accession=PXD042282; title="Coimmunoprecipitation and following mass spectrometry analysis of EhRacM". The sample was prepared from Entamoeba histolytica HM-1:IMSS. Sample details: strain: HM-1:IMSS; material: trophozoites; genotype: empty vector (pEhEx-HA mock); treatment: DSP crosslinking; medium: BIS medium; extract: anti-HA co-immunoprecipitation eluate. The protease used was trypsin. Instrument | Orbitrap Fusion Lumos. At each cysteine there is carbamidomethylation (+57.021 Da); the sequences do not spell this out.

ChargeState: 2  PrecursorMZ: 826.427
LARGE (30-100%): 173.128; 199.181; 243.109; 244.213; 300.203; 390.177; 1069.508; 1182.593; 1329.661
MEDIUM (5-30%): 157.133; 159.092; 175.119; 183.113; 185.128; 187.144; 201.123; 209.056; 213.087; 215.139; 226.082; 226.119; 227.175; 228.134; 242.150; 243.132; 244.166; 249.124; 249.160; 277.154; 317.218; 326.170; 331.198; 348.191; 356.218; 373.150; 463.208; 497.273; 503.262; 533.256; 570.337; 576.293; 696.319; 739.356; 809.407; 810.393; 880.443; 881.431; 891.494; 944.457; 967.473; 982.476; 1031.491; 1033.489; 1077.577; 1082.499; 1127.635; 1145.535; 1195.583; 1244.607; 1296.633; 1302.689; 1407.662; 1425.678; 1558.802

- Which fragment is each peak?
  199.181,a2
227.175,b2
244.166,y2
331.198,y3
356.218,b3
533.256,y5
696.319,y6
809.407,y7
880.443,y8
967.473,y9
1082.499,y10
1195.583,y11
1296.633,y12
1407.662,y13-H2O
1425.678,y13

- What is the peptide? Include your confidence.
  LLETLDSAIYSDSPK
ID confidence: very high, 99%
Probable second peptide in the scan: YIAIVGTTVETSNPEKEVEVGLK, charge 3, m/z 826.11; its peaks: b2 277.154, y3 317.218, b3 348.191, y10 1127.635, y14 1558.802